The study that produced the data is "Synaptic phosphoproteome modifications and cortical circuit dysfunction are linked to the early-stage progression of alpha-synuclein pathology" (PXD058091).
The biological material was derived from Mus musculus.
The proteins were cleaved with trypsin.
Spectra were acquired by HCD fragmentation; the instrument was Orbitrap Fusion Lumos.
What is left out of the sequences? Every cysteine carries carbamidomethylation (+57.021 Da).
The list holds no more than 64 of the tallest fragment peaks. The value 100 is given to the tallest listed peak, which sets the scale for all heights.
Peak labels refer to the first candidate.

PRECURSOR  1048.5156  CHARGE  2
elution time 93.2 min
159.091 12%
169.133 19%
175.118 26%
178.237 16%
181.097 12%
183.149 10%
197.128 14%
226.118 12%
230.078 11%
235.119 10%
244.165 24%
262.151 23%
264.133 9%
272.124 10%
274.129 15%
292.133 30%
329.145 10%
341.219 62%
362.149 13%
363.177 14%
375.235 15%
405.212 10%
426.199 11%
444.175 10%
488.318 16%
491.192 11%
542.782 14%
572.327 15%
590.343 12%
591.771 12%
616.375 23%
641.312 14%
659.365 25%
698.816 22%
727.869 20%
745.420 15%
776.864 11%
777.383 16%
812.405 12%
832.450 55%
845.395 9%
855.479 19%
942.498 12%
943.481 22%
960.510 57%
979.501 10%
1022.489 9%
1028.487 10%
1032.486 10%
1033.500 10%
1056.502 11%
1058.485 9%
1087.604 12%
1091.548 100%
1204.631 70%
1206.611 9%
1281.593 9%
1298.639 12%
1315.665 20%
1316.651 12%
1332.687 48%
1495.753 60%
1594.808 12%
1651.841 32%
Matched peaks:
175.118,y1 +R
262.151,y2 +S
375.235,y3 +L
488.318,y4 +L
616.375,y5 +Q
745.420,y6 +E
832.450,y7 +S
960.510,y8 +Q
942.498,y8-H2O
943.481,y8-NH3
272.124,internal DVG
405.212,internal YQL
Matches: {"DVDVGVYQLM[Oxidation]QSEQLLSR": 0.90}
PTMs: oxidation on M10 | Precursor error: -4.3 ppm | Bond coverage: 8 of 17 | Source protein: Charged multivesicular body protein 7 (Chmp7, Q8R1T1) | Protein positions: 236-253 | Order not shown by the fragments: D1-M10